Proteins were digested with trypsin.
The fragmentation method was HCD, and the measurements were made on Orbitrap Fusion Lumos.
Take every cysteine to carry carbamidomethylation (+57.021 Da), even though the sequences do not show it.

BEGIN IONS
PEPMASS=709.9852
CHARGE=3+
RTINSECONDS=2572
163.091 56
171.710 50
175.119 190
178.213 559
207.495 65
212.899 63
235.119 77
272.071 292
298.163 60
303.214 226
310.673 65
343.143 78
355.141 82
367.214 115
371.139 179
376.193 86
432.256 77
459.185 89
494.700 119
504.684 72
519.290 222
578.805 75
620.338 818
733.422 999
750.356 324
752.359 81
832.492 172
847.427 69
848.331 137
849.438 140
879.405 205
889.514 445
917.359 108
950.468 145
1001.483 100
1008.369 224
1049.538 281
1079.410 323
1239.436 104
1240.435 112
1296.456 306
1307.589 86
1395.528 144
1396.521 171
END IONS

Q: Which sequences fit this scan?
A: (pyro)-QCVPHDQCACGVLTSEKR
Estimated confidence: 0.99
Other candidates: none found

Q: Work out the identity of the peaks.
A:
733.422,y6
620.338,y5
889.514,y8
1079.410,b9
1296.456,b11
272.071,b2
1049.538,y9
303.214,y2
1008.369,b8
519.290,y4
879.405,y15(2+)
175.119,y1
371.139,b3
832.492,y7
1396.521,b12 M+1
1395.528,b12
848.331,b7
367.214,y6(2+)
1240.435,b10 M+1
1239.436,b10
343.143,a3
432.256,y3
235.119,internal PH
504.684,b8(2+)
310.673,y5(2+)

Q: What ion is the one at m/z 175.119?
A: Identity of m/z 175.119: y1 - the last residue (R), charge 1+.